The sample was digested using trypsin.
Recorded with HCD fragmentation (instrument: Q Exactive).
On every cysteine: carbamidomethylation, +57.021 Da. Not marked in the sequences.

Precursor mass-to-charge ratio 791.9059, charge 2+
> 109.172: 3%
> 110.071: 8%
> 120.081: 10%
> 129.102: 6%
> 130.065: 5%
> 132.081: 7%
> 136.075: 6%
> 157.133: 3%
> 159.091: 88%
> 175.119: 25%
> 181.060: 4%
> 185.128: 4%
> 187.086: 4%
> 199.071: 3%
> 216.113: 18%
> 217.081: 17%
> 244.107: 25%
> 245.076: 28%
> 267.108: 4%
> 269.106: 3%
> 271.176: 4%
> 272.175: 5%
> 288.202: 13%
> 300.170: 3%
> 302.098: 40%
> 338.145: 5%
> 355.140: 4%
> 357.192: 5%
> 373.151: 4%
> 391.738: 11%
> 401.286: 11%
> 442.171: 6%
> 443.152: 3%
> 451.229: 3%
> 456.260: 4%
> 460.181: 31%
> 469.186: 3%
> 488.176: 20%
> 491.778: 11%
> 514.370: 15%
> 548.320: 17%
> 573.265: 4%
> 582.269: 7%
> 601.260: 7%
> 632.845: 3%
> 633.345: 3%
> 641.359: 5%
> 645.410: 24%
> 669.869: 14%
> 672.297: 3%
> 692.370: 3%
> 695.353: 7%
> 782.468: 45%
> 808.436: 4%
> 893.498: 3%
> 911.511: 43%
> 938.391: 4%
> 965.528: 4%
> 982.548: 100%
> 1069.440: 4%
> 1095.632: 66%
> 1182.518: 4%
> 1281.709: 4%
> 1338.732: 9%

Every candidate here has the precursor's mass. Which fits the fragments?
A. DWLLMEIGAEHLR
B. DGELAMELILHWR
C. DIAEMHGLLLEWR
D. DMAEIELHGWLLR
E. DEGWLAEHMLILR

E. Ion matches (b and y): 4 for A, 4 for B, 1 for C, 5 for D and 25 for E.

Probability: 0.99
Ions assigned: 110.07 -> immonium H; 157.13 -> internal LA-CO; 159.09 -> immonium W; 175.12 -> y1; 185.13 -> internal LA; 216.11 -> internal GW-CO; 217.08 -> a2; 244.11 -> internal GW; 245.08 -> b2; 267.11 -> internal EH; 269.11 -> internal HM; 271.18 -> y2-NH3; 272.18 -> internal WL-CO; 288.20 -> y2; 300.17 -> internal WL; 302.10 -> b3; 338.15 -> internal AEH; 355.14 -> internal EGW-H2O; 357.19 -> internal GWL; 373.15 -> internal EGW; 391.74 -> y6 2+; 401.29 -> y3; 451.23 -> internal LAEH; 456.26 -> y7 2+; 460.18 -> a4; 469.19 -> internal AEHM; 488.18 -> b4; 491.78 -> y8 2+; 514.37 -> y4; 548.32 -> y9 2+; 573.27 -> a5; 601.26 -> b5; 632.85 -> y10-NH3 2+; 633.35 -> y10-NH3 2+ M+1; 641.36 -> y10 2+; 645.41 -> y5; 669.87 -> y11 2+; 672.30 -> b6; 782.47 -> y6; 893.50 -> y7-H2O; 911.51 -> y7; 938.39 -> b8; 965.53 -> y8-NH3; 982.55 -> y8; 1069.44 -> b9; 1095.63 -> y9; 1182.52 -> b10; 1281.71 -> y10; 1338.73 -> y11